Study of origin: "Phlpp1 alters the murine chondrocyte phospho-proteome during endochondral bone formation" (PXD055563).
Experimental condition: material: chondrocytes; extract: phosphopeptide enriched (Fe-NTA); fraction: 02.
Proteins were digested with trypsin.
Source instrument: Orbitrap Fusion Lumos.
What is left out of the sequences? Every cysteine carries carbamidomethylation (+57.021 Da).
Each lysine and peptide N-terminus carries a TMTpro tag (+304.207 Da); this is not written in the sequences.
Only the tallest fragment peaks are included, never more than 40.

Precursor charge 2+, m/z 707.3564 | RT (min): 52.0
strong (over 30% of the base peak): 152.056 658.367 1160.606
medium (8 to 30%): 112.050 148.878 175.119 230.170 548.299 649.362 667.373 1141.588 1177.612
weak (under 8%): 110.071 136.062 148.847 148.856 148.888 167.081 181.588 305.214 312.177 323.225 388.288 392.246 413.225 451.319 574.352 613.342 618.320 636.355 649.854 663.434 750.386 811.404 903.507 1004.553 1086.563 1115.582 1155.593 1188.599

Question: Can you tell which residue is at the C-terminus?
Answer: Arginine [R].

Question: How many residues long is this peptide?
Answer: Residue count: 9.

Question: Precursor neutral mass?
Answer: The calculation (m/z − 1.00728) × 2 returns 1412.698 Da.

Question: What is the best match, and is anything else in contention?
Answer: SLS[Phospho]ETVTHR
How sure: 0.95
Close rivals: none found

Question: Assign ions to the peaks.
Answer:
y1 +R: 175.119
y2 +H: 312.177
y3 +T: 413.225
y5 +TV: 613.342
b1 +S: 392.246
y7-H3PO4: 811.404
b3-H3PO4: 574.352
b6-H3PO4: 903.507
b7-H3PO4: 1004.553
parent-H3PO4(2+): 658.367
imm. H: 110.071
whole tag: 305.214

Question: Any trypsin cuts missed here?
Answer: No site was missed.

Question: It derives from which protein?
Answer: Ral GTPase activating protein, alpha subunit 1 (Ralgapa1, A0A2I3BRX9), residues 1079 to 1087.

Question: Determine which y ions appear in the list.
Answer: y1, y2, y3 and y5.